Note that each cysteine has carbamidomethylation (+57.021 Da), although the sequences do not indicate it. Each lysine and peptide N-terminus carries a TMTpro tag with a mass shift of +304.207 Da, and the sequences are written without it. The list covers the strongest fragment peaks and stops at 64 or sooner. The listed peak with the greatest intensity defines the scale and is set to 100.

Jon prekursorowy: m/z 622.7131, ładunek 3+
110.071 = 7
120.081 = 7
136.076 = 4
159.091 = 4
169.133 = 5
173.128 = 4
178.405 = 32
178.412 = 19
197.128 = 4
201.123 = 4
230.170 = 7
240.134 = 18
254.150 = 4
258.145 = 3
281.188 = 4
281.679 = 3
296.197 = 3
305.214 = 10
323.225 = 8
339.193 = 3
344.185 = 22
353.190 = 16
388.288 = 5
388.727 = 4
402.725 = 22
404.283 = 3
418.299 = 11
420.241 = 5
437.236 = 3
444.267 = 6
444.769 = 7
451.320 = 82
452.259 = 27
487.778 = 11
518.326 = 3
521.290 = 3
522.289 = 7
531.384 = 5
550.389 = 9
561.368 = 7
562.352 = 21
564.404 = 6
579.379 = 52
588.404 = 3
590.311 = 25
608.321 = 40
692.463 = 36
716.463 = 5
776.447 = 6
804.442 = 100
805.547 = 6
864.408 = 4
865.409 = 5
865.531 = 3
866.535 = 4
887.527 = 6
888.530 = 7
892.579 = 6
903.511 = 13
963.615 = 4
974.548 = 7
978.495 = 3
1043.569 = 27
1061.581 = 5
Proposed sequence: DTSPVVASLLQK
Match confidence: secure, 99%
Chemical formula: C71[13C]14H146N16[15N]4O25 | Mass error: +3.0 ppm | Bonds covered: 10 of 11 | Species: Homo sapiens | Observed mass: 1865.117 Da | Order not shown by the fragments: P4-V5
Ion assignments:
| m/z | ion |
|---|---|
| 804.442 | b5+ |
| 451.320 | y1+ |
| 579.379 | y2+ |
| 608.321 | b3+ |
| 692.463 | y3+ |
| 1043.569 | b8-H2O+ |
| 590.311 | b3-H2O+ |
| 562.352 | y2-NH3+ |
| 240.134 | internal-VAS-H2O |
| 903.511 | b6+ |
| 305.214 | tag ion |
| 561.368 | y2-H2O+ |
| 974.548 | b7+ |
| 892.579 | y5+ |
| 776.447 | a5+ |
| 805.547 | y4+ |
| 1061.581 | b8+ |
| 420.241 | b1+ |
| 169.133 | internal-PV-CO |
| 201.123 | internal-SL |
| 197.128 | internal-PV |
| 963.615 | y6+ |
| 173.128 | internal-SL-CO |
| 281.679 | y2-NH3++ |
| 296.197 | internal-PVV |
| 258.145 | internal-VAS |
| 521.290 | b2+ |

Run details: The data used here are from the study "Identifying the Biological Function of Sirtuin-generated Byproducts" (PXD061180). This sample is of Homo sapiens origin. Proteolysis was carried out with trypsin. The instrument was Orbitrap Fusion Lumos, and the fragmentation method was HCD.